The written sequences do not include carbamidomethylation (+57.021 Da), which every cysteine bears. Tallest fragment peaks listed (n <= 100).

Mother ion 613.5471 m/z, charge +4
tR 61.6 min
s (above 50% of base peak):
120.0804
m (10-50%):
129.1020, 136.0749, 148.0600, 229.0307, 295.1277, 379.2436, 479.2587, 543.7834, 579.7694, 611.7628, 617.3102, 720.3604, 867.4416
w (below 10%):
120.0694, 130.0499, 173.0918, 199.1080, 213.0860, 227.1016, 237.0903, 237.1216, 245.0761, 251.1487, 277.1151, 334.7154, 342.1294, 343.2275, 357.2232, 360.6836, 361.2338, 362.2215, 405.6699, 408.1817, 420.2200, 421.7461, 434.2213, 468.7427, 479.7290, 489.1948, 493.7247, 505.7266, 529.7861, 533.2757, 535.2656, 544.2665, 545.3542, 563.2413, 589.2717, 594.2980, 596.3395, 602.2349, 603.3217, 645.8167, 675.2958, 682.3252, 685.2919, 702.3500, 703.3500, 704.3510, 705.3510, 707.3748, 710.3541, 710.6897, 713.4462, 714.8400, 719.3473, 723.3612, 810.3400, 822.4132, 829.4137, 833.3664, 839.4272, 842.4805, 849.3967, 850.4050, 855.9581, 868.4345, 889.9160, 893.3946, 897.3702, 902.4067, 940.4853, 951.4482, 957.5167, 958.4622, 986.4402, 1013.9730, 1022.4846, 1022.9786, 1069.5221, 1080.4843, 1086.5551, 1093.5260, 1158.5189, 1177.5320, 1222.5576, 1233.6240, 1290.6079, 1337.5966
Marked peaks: {"120.0804": "imm. F", "148.0600": "y1", "295.1277": "y2", "379.2436": "b3", "867.4416": "b7", "720.3604": "b6", "136.0749": "imm. Y", "130.0499": "y1-H2O", "1022.9786": "b17^2+i", "850.4050": "b7-NH3", "361.2338": "b3-H2O", "227.1016": "internal-PE", "1022.4846": "b17^2", "1013.9730": "b17-NH3^2", "342.1294": "internal-PED", "362.2215": "b3-NH3", "1222.5576": "b10", "245.0761": "internal-ED", "1093.5260": "b9", "434.2213": "b7^2", "199.1080": "internal-PE-CO", "489.1948": "internal-PEDF", "360.6836": "b6^2", "277.1151": "y2-H2O", "251.1487": "internal-LH", "1337.5966": "b11", "702.3500": "b6-H2O"}
Match: KLHPEDFPEEDKKTYGEIFE (prob. 0.90)
Formula: C112H163N25O37; Monoisotopic mass: 2450.1642 Da; Precursor error: -2.0 ppm; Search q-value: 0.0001; Protein's organism: Homo sapiens
Probable co-eluting peptide: KLRFPAEDEFPDLSAHNNHM(ox)A, charge 4, m/z 614.54; its peaks: y2 237.0903, b4 545.3542, y5 602.2349, b6 713.4462, b7 842.4805, b8 957.5167, b9 1086.5551, b10 1233.6240

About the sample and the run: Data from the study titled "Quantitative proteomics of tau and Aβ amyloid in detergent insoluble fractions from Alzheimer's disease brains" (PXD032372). Sample species: Homo sapiens. Recorded for this sample: material: frontal cortex; clinical group: Alzheimer's disease. Cleaved with Lys-N. Note that the data were acquired on Orbitrap Eclipse with HCD fragmentation.